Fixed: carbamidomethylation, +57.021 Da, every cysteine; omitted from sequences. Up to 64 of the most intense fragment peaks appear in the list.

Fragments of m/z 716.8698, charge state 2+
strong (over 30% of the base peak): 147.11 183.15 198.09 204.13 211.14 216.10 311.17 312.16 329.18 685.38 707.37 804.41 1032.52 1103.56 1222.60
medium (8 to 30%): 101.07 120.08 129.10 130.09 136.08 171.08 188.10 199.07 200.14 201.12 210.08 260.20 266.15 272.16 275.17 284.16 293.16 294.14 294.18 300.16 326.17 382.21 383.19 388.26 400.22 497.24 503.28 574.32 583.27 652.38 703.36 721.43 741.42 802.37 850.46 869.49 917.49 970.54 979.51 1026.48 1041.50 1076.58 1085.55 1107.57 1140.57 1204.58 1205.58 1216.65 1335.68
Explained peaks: immonium Q = 101.07 | immonium F = 120.08 | y1-H2O = 129.10 | y1-NH3 = 130.09 | y1 = 147.11 | a2 = 183.15 | b2 = 211.14 | y2 = 260.20 | b3 = 326.17 | b5 = 583.27 | y6 = 721.43 | y7 = 850.46 | y8 = 979.51 | y9 = 1107.57 | y10-H2O = 1204.58 | y10-H2O M+1 = 1205.58 | y10 = 1222.60 | y11 = 1335.68
First choice: PIDQEEFNTVIK
Reliability: very strong, 99%
Close rivals: -
Calculated mass: 1431.7246 Da
Mass error: +0.3 ppm
Source protein: CheY subfamily (sll0039, Q55447)
Residues: 105-116
Residues whose order the peaks leave open: F7-V10

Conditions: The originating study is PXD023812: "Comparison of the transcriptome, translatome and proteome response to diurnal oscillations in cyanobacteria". Derived from Synechocystis sp. PCC 6803 substr. GT-I. Sample conditions: strain: PCC 6803 substrain GT-I; material: cells; medium: BG-11; setting: turbidostat photobioreactor, artificial day-night light regime, 7% CO2. Protease used: trypsin. Mass spectrometer Q Exactive HF, fragmentation HCD.